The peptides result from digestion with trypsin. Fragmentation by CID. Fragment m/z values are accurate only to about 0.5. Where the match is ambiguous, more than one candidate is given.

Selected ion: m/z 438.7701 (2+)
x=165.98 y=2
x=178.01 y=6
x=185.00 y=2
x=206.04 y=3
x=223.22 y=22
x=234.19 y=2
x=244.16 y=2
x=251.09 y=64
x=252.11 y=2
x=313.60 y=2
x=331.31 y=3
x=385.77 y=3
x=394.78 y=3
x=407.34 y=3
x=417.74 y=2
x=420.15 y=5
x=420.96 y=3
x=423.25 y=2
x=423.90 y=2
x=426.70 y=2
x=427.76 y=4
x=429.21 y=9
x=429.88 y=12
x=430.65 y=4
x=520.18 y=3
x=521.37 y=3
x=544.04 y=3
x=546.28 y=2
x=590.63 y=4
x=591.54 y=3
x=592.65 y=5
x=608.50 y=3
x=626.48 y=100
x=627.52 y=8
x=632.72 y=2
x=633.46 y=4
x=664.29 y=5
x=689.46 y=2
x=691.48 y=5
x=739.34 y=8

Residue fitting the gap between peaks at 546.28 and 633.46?
It works out to 87.18, which fits serine (S) (residue mass 87.03).

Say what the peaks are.
244.16 [y2 +PK]; 331.31 [y3 +S]; 626.48 [y6 +PVV]; 739.34 [y7 +L]; 251.09 [b2 +HL]; 546.28 [b5 +PVV]; 633.46 [b6 +S]; 608.50 [y6-H2O]; 429.21 [b4-H2O]; 223.22 [a2]; 429.88 [precursor-H2O 2+]; 627.52 [y6 isotope]

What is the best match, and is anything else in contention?
- HLPVVSPK | confident

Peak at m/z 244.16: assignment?
m/z 244.16 corresponds to y2, i.e. the last 2 residues (PK), charge 1+.

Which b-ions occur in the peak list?
b2, b5 and b6.

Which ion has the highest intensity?
For m/z 626.48, the assignment is y6: the last 6 residues (PVVSPK), charge 1+.